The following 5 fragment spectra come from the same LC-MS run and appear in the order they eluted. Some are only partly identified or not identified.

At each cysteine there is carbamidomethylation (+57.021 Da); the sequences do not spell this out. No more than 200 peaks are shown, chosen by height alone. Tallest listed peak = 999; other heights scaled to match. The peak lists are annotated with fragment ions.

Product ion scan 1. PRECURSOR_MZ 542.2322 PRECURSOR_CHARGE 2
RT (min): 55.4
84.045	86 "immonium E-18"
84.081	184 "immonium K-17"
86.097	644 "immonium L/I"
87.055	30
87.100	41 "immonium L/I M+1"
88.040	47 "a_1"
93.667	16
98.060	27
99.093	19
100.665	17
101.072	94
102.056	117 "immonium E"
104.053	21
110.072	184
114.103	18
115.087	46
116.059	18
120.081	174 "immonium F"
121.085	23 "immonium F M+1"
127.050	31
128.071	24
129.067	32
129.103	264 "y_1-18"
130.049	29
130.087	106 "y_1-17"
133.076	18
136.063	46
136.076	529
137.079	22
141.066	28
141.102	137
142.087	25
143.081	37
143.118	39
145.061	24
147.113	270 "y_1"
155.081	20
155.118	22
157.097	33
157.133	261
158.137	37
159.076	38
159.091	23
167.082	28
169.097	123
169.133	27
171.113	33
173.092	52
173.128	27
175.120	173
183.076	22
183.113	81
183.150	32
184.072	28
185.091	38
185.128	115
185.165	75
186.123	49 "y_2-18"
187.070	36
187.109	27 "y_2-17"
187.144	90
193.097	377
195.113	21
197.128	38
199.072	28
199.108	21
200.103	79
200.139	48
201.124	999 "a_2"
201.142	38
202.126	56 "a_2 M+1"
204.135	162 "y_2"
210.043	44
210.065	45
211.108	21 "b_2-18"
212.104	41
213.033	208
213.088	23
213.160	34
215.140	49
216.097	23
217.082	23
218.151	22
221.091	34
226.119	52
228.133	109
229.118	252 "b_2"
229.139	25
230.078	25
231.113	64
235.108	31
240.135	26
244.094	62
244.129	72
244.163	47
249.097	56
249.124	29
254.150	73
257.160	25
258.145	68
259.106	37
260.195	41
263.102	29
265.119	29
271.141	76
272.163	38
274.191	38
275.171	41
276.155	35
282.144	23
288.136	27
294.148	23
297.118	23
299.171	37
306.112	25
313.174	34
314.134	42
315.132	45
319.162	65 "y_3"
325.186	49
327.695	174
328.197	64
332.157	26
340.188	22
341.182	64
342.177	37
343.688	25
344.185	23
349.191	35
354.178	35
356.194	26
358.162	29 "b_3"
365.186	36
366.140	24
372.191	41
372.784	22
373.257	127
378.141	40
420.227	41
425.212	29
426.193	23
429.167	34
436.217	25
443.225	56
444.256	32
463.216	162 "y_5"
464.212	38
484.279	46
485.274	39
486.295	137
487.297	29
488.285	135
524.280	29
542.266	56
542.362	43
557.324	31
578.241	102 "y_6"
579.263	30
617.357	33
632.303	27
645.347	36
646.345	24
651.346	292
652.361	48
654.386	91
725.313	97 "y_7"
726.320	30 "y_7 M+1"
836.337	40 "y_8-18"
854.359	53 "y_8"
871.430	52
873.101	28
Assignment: DLEFDGSDGK with an M+1 precursor
Certainty: 0.90

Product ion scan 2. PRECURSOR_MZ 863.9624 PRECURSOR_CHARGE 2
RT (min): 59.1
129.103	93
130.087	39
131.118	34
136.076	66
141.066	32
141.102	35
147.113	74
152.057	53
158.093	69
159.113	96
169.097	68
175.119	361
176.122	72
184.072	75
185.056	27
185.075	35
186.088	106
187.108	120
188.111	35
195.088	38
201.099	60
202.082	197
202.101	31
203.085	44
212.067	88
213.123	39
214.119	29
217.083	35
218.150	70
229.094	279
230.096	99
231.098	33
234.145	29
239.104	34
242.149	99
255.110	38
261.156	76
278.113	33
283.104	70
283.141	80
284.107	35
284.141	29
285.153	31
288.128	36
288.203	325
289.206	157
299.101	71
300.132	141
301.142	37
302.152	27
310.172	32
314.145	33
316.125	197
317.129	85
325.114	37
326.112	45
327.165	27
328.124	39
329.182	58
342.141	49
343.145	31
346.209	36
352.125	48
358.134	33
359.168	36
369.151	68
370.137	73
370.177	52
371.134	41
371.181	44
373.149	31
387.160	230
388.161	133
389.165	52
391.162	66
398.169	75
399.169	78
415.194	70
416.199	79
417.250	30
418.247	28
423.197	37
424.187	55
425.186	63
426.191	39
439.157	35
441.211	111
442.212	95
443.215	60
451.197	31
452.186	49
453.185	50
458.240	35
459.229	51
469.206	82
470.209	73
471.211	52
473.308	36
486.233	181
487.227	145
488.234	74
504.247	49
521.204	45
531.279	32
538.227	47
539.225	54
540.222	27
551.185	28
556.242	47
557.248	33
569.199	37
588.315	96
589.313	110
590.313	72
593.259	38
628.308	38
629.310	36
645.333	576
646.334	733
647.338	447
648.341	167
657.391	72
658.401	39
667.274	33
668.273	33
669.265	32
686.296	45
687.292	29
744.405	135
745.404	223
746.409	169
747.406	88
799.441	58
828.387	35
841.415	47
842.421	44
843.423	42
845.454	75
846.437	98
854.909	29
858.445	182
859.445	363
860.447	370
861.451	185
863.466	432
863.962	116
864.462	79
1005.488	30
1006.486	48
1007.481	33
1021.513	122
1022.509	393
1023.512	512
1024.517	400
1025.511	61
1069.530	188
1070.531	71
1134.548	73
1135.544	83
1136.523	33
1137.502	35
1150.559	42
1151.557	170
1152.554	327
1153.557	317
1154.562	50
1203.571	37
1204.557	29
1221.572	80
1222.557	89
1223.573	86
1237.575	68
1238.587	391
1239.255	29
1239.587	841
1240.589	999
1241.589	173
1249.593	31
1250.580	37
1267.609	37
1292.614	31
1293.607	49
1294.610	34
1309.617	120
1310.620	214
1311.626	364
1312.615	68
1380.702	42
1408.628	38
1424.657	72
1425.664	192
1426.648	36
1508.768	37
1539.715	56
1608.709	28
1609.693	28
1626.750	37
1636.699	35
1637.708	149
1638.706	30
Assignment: unknown

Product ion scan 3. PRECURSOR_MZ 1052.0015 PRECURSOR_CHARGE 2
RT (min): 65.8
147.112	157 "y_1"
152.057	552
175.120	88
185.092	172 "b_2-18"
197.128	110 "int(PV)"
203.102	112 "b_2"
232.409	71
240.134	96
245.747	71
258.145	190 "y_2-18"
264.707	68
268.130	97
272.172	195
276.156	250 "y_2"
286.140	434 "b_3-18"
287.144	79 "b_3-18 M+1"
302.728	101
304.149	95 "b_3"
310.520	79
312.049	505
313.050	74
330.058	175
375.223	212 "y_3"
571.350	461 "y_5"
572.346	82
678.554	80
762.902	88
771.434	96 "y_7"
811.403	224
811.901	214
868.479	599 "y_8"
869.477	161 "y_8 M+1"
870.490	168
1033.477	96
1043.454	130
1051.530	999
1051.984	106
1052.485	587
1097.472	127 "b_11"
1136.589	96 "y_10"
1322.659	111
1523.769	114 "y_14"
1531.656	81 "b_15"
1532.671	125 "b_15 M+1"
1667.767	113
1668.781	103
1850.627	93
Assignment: TTTMGSTTANMHPAEPVVEK with an M+1 precursor
Certainty: 0.99

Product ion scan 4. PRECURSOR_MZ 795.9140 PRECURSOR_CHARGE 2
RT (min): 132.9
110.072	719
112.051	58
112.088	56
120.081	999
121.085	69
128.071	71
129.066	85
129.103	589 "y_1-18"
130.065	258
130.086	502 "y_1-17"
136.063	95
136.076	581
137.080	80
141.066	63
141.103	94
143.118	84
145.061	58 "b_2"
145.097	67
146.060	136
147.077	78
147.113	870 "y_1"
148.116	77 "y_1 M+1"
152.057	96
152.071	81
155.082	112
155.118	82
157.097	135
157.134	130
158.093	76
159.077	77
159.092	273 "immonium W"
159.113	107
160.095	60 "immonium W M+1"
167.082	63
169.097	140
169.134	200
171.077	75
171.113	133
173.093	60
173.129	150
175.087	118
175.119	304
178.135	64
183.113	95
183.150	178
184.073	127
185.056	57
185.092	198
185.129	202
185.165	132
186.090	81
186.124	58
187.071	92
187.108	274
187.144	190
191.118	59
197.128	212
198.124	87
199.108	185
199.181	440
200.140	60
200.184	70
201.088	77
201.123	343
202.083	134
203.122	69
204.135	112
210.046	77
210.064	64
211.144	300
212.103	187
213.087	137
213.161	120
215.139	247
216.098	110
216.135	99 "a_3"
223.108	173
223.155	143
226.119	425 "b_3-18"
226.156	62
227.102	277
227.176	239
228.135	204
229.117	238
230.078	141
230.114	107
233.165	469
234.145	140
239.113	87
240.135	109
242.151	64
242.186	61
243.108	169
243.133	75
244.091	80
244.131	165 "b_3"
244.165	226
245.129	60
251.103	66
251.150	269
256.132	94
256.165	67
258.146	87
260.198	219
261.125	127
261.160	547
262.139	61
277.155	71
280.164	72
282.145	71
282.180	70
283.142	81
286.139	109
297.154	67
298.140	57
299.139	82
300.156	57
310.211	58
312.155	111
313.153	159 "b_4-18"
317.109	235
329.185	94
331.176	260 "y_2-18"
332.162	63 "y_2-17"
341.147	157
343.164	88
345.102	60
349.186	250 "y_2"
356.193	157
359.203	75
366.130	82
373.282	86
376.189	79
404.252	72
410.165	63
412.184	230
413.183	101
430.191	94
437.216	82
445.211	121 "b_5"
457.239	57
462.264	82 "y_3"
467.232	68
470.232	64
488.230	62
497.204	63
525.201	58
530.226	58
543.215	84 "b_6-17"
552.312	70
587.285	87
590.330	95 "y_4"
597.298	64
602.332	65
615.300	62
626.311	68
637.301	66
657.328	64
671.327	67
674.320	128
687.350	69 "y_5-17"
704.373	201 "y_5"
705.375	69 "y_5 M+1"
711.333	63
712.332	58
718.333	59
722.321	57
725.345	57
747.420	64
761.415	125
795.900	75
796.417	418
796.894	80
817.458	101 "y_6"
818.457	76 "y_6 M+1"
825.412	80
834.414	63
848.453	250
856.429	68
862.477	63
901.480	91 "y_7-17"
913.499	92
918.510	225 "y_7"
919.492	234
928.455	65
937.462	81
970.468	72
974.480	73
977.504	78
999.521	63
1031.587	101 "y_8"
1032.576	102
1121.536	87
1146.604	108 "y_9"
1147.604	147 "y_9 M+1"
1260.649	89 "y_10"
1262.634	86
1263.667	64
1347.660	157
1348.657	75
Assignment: GSVSNDLTLNQLW[Oxidation]K
Certainty: 0.90

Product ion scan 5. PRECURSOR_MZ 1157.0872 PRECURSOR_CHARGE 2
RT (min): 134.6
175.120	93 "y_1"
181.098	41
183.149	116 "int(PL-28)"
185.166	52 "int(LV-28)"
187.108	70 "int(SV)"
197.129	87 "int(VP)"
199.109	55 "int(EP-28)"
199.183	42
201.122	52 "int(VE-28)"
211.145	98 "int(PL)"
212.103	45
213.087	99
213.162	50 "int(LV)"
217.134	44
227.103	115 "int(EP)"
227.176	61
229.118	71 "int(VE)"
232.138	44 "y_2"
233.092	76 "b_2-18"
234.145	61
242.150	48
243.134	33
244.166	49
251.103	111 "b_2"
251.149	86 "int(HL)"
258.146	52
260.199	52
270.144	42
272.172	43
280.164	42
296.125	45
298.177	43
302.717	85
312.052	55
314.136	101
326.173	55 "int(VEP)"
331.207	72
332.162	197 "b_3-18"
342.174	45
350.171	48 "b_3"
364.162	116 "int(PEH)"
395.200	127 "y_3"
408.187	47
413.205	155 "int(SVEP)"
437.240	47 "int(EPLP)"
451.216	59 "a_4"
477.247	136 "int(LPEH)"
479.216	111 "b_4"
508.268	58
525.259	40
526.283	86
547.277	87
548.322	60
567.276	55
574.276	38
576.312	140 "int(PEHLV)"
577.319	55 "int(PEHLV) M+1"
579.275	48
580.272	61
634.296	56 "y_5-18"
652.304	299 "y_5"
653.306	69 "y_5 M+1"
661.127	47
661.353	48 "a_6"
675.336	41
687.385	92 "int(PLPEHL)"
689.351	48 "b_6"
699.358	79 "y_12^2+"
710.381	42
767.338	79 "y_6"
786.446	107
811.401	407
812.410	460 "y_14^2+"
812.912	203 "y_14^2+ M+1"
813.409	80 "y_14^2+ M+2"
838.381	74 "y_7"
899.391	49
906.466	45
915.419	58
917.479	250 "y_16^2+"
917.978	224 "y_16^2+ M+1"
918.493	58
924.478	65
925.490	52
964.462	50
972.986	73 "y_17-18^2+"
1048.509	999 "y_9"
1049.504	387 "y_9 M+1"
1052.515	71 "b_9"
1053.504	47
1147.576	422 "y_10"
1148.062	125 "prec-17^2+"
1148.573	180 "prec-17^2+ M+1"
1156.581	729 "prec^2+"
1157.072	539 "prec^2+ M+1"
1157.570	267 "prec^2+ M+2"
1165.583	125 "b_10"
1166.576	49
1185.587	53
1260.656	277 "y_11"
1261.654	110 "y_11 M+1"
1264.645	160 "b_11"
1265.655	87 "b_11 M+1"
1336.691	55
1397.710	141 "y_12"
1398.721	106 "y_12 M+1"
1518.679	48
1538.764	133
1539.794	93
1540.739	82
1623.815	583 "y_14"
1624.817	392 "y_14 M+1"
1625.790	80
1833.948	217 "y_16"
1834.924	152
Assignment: YSVEPLPEHLVPIADQEYGR with an M+1 precursor
Certainty: 0.99

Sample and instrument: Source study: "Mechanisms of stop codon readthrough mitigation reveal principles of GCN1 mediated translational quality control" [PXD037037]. Species in the dataset: Caenorhabditis elegans and Homo sapiens. Digestion of the proteins employed trypsin. How were the spectra acquired? On Q Exactive HF, using HCD.